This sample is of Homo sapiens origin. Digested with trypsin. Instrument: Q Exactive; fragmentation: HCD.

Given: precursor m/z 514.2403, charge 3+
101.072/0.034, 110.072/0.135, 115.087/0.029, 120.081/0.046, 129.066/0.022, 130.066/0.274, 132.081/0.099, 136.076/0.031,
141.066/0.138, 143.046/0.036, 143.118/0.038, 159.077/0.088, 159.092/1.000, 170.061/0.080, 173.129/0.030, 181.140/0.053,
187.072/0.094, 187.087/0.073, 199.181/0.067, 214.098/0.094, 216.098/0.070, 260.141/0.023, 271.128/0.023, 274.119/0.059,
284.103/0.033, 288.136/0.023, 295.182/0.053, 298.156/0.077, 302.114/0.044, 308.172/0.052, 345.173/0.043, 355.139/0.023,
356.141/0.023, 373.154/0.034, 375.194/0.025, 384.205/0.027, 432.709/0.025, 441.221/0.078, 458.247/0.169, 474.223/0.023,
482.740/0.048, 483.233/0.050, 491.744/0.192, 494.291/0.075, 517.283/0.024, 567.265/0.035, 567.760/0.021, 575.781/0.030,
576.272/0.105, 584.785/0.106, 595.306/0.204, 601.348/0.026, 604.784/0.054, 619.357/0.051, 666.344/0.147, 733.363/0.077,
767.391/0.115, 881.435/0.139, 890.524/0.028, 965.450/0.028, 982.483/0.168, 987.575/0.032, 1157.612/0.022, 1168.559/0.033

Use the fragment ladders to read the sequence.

The uncharged mass of the precursor at m/z 514.2403 (3+) is 1539.699 Da.

The y ladder begins at 19.018 (water plus a proton) and is read from the C-terminus:
y1 181.140: +162.122 = R(+6.02)
y2 295.182: +114.042 = N
y3 458.247: +163.065 = Y
y4 595.306: +137.059 = H
y5 666.344: +71.038 = A
y6 767.391: +101.047 = T
y7 881.435: +114.044 = N
y8 982.483: +101.048 = T
y9 1168.559: +186.076 = W
Last y -> MH+ (whole peptide): 372.15 = tentatively W + W

b series read N-terminus first; origin at a proton (1.007):
b(n) 187.072: +186.065 = a gap, perhaps W, or A + D, or E + G
b(n) 373.154: +186.082 = W

Combined: <186.065>WWTNTAHYNR(+6). These steps give only the mass of each gap.

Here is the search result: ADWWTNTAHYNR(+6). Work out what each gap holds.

186.065 Da is AD, whose residues add up to 186.064.
Its calculated mass is 1539.695 Da, and the precursor gives 1539.699.

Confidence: 99%
Peak annotations: [(110.072, "imm. H"), (136.076, "imm. Y"), (159.077, "a2"), (159.092, "imm. W"), (181.140, "y1"), (187.072, "b2"), (216.098, "internal TN"), (260.141, "internal WT-CO"), (274.119, "internal DW-CO"), (288.136, "internal WT"), (295.182, "y2"), (298.156, "y4++"), (302.114, "internal DW"), (355.139, "b3-H2O"), (373.154, "b3"), (375.194, "y6-H2O++"), (432.709, "y7-NH3++"), (441.221, "y7++"), (458.247, "y3"), (482.740, "y8-H2O++"), (483.233, "y8-NH3++"), (491.744, "y8++"), (575.781, "y9-H2O++"), (576.272, "y9-NH3++"), (584.785, "y9++"), (595.306, "y4"), (666.344, "y5"), (767.391, "y6"), (881.435, "y7"), (965.450, "y8-NH3"), (982.483, "y8"), (1168.559, "y9")]